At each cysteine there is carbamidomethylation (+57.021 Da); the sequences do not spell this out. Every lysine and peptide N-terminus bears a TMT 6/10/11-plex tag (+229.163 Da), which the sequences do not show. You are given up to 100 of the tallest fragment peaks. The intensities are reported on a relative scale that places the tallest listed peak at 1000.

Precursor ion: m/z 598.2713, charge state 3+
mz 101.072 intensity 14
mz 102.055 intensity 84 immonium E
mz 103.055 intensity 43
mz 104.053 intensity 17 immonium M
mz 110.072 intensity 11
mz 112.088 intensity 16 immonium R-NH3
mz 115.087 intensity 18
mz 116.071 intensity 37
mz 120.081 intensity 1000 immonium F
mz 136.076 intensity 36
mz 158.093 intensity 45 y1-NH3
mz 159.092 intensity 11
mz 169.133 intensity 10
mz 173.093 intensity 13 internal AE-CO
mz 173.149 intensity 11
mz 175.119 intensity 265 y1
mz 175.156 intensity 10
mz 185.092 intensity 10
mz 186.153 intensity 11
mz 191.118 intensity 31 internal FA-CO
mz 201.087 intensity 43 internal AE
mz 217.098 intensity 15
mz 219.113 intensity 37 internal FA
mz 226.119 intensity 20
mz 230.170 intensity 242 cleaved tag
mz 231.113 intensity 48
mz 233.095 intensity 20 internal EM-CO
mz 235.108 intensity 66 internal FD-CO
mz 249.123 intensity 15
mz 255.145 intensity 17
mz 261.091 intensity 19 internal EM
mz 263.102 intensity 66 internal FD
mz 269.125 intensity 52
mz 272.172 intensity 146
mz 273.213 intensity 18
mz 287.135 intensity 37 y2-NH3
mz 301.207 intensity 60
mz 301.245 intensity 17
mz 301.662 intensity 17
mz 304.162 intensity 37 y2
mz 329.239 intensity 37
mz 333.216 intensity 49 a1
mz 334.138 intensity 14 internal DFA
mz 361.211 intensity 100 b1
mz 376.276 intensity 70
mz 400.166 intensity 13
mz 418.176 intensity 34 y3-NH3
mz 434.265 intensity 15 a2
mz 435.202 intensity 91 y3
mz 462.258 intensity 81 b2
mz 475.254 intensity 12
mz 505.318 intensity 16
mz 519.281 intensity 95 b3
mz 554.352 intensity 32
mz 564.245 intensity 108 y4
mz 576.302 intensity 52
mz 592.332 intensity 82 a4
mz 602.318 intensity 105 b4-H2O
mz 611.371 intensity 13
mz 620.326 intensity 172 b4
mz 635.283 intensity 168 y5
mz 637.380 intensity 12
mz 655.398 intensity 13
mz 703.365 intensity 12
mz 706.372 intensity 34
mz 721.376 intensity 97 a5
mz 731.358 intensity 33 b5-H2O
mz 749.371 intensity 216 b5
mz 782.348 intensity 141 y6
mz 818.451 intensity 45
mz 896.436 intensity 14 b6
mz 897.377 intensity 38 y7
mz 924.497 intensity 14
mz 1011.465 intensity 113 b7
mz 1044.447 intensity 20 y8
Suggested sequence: MTGTEFDFAEMER
Chance of being right: 99%
PTMs: only the fixed ones
Theoretical neutral mass: 1791.8011 Da
Error: -5.0 ppm
Share of listed intensity explained: 79%
Backbone bonds with an ion: 12 of 12
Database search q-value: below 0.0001
Organism: Danio rerio
Precursor neutral mass: 1791.792 Da
Order not shown by the fragments: none

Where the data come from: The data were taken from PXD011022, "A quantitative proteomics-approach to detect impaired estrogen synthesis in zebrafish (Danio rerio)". The material is from Danio rerio. Recorded for this sample: material: testis; time: 21 days exposure. The proteins underwent trypsin digestion. Acquisition was done on Q Exactive.